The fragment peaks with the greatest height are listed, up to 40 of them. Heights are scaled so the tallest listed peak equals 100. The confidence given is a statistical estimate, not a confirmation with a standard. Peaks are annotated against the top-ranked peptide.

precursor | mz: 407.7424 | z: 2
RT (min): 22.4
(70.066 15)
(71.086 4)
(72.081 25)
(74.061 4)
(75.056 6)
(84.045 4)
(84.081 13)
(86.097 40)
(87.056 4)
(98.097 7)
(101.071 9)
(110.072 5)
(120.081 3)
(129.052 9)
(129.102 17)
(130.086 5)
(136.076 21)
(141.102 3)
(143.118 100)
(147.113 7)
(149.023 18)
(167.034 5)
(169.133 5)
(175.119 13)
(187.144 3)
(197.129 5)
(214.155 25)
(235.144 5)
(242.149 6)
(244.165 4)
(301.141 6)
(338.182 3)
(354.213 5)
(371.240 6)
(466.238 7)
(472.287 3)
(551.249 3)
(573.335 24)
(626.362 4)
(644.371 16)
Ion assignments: 175.119: y1 | 371.240: y3 | 472.287: y4 | 573.335: y5 | 644.371: y6 | 242.149: b2 | 354.213: y3-NH3 | 626.362: y6-H2O | 143.118: a1 | 214.155: a2 | 169.133: int PV-CO | 197.129: int PV | 70.066: imm(P) | 72.081: imm(V) | 74.061: imm(T) | 86.097: imm(L/I)
Possible identities: {"[Carbamidomethyl]-LATTPVR": 0.80, "[Carbamidomethyl]-IATTPVR": 0.05, "something unlisted": 0.15}
The I/L forms fit the peaks equally well.
Measured neutral mass: 813.470 Da

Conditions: Runs compare knockout and wild-type samples across two acquisition batches. The later batch pairs liver and lung samples from individual knockout and wild-type animals; the earlier batch splits samples into H and L groups. Experimental condition: material: liver. Proteins were digested with trypsin. Which fragmentation method? HCD.